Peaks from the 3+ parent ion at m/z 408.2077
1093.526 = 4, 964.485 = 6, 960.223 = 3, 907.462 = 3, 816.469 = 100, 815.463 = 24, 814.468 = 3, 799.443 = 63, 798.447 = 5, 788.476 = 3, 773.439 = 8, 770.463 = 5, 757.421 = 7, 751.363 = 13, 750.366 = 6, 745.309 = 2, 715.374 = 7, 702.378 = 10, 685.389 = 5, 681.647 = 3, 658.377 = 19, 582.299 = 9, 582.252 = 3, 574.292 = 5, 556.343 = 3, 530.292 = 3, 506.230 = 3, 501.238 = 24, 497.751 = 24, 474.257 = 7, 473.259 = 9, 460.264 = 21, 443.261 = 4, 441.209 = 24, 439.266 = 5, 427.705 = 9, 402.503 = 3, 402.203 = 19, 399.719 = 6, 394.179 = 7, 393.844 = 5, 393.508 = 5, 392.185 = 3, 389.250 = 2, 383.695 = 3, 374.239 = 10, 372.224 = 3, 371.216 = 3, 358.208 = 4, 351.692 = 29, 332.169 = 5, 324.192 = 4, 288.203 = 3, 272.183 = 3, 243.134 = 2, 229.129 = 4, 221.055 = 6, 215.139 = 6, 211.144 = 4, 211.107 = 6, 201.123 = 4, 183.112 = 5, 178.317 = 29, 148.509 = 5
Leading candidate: EVLDNYRGEK (very strong, 99%)
Modifications: none
Chemical formula: C52H83N15O19
Theoretical neutral mass: 1221.5990 Da
Bonds covered: 7 of 9
Order not fixed by the main ion series: E1-V2, N5-Y6
Ion assignments: a2+ (201.123); b2-H2O+ (211.107); b3-H2O+ (324.192); y8+++ (332.169); y6++ (383.695); p-H2O+++ (402.203); y7++ (441.209); z4+ (473.259); c4+ (474.257); y8++ (497.751); z6+ (750.366); c6+ (751.363); c7+ (907.462); c8+ (964.485); c9+ (1093.526)

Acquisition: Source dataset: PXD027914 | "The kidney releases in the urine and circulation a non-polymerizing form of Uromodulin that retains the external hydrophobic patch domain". Sample details: organism: Homo sapiens; method: Orbitrap Fusion Lumos, trypsin digest, EThcD. The enzyme used for digestion was trypsin. Spectra were acquired by EThcD fragmentation.